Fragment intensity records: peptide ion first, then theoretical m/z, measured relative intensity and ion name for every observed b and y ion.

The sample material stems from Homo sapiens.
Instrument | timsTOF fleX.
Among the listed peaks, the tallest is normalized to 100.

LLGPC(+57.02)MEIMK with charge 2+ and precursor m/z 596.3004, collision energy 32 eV
651.320/28 "y5"
908.404/7 "y7"
914.447/5 "b8"
965.425/100 "y8"
1078.509/34 "y9"

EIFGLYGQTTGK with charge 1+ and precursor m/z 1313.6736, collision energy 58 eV
780.393/36 "b7"
908.451/100 "b8"
1009.499/55 "b9"
1071.547/89 "y10"
1110.547/38 "b10"

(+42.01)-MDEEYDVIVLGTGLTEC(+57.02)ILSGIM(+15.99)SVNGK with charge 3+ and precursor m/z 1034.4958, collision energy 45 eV
821.419/18 "y8"
908.451/21 "y9"
924.329/38 "b7"
926.961/75 "y18^2+"
983.503/100 "y19^2+"
1021.535/84 "y10"
1089.579/55 "y21^2+"
1134.619/18 "y11"

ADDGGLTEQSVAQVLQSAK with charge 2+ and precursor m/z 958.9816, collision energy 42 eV
844.489/100 "y8"
887.374/43 "b9"
943.557/33 "y9"
974.406/62 "b10"
1030.589/65 "y10"
1073.475/54 "b11"
1158.648/52 "y11"

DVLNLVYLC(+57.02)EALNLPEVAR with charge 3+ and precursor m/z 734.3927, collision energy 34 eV
798.447/85 "y7"
911.531/75 "y8"
930.529/85 "b8"
937.496/18 "y16^2+"
982.568/100 "y9"
994.038/39 "y17^2+"
1090.560/41 "b9"
1111.611/51 "y10"
1271.641/38 "y11"

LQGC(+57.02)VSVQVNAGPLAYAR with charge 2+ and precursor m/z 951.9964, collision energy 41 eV
872.429/23 "b8"
932.495/47 "y9"
971.498/67 "b9"
1031.563/87 "y10"
1085.541/17 "b10"
1159.622/100 "y11"
1423.736/18 "b14"

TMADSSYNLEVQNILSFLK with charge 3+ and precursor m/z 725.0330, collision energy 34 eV
834.454/96 "y14^2+"
834.508/64 "y7"
870.330/26 "b8"
935.483/28 "y16^2+"
962.567/18 "y8"
983.414/50 "b9"
1061.635/100 "y9"
1112.456/71 "b10"
1190.678/40 "y10"

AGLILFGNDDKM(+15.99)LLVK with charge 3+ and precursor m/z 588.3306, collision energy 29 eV
704.879/52 "y12^2+"
846.474/100 "y15^2+"
977.534/34 "y8"
1091.577/54 "y9"
1148.598/35 "y10"

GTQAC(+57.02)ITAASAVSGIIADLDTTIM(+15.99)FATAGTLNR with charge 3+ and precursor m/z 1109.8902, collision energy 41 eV
560.315/14 "y5"
631.287/13 "b6"
732.335/44 "b7"
950.505/26 "y9"
961.441/33 "b10"
970.493/64 "y18^2+"
1032.478/29 "b11"
1055.546/49 "y20^2+"
1099.062/89 "y21^2+"
1148.596/48 "y22^2+"
1263.149/100 "y25^2+"
1298.668/41 "y26^2+"

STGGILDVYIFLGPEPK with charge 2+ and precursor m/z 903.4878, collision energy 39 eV
900.519/14 "y8"
906.457/16 "b9"
1019.541/62 "b10"
1063.582/100 "y9"
1162.651/35 "y10"
1166.609/58 "b11"
1279.693/55 "b12"

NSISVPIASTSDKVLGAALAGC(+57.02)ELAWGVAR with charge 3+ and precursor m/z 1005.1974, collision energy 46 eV
782.441/28 "b8"
856.465/47 "b18^2+"
857.459/50 "y17^2+"
901.489/97 "y8"
913.007/68 "b19^2+"
948.525/57 "b20^2+"
970.520/46 "b10"
977.036/20 "b21^2+"
979.020/57 "y19^2+"
1022.536/40 "y20^2+"
1057.552/70 "b11"
1061.520/100 "y9"
1073.060/75 "y21^2+"
1116.576/61 "y22^2+"
1118.541/78 "y10"
1121.573/28 "b23^2+"
1152.094/52 "y23^2+"
1189.578/12 "y11"
1350.213/24 "y27^2+"

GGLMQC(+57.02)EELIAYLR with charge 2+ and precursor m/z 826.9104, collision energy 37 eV
877.514/82 "y7"
905.349/82 "b8"
1006.557/100 "y8"
1018.433/21 "b9"
1166.587/37 "y9"
1202.554/25 "b11"

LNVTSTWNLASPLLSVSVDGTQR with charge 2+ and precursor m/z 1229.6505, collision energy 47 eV
916.452/89 "b8"
948.474/47 "y9"
1029.536/100 "b9"
1061.559/92 "y10"
1100.573/66 "b10"
1271.695/32 "y12"

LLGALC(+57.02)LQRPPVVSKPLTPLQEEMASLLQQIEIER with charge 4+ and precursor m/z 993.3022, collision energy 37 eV
650.367/100 "y11^2+"
915.489/100 "y7"
972.577/74 "b18^2+"
1025.592/46 "b9"
1028.573/39 "y8"
1141.674/47 "b21^2+"
1299.727/82 "y11"